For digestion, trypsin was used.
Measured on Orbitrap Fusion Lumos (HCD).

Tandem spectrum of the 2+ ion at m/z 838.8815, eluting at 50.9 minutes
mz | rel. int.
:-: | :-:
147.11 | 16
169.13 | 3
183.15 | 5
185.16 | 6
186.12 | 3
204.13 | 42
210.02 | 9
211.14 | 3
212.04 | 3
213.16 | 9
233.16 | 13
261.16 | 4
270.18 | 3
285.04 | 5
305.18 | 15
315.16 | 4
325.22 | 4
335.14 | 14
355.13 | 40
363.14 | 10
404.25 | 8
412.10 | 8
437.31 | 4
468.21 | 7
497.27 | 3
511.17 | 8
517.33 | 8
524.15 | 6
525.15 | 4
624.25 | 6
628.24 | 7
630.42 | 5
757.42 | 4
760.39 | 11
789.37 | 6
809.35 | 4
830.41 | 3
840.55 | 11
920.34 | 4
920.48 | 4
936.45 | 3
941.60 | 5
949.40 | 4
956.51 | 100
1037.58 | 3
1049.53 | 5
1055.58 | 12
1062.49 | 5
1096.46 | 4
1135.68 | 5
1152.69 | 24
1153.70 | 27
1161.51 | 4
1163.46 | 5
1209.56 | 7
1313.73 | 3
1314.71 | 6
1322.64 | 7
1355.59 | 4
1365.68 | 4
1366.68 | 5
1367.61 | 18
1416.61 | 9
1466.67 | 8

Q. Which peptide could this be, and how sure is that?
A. IFGPVKDYEC[Carbamidomethyl]LC[Trioxidation]GK [very likely, 90%]

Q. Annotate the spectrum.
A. 147.11 y1; 186.12 y2-H2O; 204.13 y2; 233.16 a2; 261.16 b2; 325.22 PVK internal; 355.13 y3; 468.21 y4; 628.24 y5; 757.42 b7; 920.34 y7; 920.48 b8; 1049.53 b9; 1163.46 y9; 1209.56 b10; 1322.64 b11; 1416.61 y12

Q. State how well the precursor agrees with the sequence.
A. Theory gives m/z 838.8866; the error is then -6.0 ppm.